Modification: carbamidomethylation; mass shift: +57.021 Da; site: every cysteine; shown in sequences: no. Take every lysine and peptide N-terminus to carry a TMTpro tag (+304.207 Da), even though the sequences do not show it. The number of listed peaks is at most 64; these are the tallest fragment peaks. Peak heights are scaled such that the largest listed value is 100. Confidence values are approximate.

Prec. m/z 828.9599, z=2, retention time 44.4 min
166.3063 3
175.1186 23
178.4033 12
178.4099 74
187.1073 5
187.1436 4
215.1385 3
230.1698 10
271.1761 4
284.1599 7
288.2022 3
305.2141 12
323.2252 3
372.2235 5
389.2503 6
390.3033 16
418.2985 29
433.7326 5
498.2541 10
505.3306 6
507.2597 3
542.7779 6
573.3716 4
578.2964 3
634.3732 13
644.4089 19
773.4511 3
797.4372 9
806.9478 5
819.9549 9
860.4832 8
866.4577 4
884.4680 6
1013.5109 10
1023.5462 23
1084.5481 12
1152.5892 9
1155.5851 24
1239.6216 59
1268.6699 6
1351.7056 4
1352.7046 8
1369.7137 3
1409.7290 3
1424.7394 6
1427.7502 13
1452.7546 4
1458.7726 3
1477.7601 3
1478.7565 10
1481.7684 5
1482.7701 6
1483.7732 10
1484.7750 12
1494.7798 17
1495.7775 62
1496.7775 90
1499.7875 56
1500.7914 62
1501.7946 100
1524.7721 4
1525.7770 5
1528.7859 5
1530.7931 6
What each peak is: 1239.6216 is y(11), 418.2985 is b(1), 1155.5851 is b(8), 175.1186 is y(1), 1023.5462 is y(9), 644.4089 is y(6), 390.3033 is a(1), 634.3732 is b(3), 1084.5481 is b(7), 305.2141 is whole tag, 1013.5109 is b(6), 819.9549 is p-H2O++, 1152.5892 is y(10), 797.4372 is b(4), 860.4832 is y(8), 389.2503 is y(3), 1268.6699 is b(9), 884.4680 is b(5), 505.3306 is b(2), 372.2235 is y(3)-NH3, 1351.7056 is b(10)-H2O, 573.3716 is y(5), 866.4577 is b(5)-H2O, 271.1761 is y(2)-NH3, 288.2022 is y(2), 773.4511 is y(7), 1369.7137 is b(10)
Putative peptide: ISEYSEAAITIR (99%)
Modified residues: only the fixed ones
Molecular formula: C67[13C]7H122N16[15N]2O24
Calculated mass: 1655.9055 Da
Precursor mass error: -0.1 ppm
Share of listed intensity explained: 34%
Cleavages seen: 11 of 11
Protein: Probable ATP-dependent RNA helicase DDX46 (DDX46, Q7L014)
Protein positions: 958-969
Species: Homo sapiens

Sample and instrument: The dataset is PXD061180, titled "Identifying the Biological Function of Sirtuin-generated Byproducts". Sample source (organism): Homo sapiens. Recorded for this sample: strain: HCT116; material: cell lysate; extract: soluble fraction after 48-58 °C heat gradient; multiplexed treatments: water control, O-acetyl-ADP-ribose, ADP-ribose, nicotinamide, NAD, AMP (1 mM each). Digested with trypsin. MS2 spectra: HCD, acquired on Orbitrap Fusion Lumos.